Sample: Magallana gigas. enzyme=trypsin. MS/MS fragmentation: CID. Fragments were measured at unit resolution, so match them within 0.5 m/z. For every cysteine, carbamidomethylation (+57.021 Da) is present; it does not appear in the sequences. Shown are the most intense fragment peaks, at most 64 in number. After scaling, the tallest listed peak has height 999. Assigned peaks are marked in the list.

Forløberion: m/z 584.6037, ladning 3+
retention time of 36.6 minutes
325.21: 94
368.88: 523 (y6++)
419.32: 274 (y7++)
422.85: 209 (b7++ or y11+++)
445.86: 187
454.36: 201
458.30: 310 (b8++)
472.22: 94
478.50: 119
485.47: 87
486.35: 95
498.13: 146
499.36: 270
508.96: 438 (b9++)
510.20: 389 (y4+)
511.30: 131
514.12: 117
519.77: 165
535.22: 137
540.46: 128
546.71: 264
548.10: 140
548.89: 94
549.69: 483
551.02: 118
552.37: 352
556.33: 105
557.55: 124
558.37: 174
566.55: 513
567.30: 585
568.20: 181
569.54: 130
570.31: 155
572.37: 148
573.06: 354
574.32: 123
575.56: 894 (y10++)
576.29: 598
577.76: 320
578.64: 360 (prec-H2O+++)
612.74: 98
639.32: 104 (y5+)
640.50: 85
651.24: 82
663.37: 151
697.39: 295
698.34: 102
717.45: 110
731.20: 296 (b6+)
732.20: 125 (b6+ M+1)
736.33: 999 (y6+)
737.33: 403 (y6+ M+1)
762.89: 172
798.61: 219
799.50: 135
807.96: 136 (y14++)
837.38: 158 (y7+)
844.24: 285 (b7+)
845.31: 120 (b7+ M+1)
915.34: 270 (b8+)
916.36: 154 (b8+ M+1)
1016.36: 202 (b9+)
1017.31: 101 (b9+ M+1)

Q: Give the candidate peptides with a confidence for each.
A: HYEGDEIATPEPTHR (confident)

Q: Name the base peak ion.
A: The signal at m/z 736.33 corresponds to y6+, namely the last 6 residues (PEPTHR), charge 1+.

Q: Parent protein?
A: Mitochondrial transcription rescue factor 1 C-terminal domain-containing protein (A0A8W8J9E5), residues 100 to 114 (other genes whose proteins hold it: 2).

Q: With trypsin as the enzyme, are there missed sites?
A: No.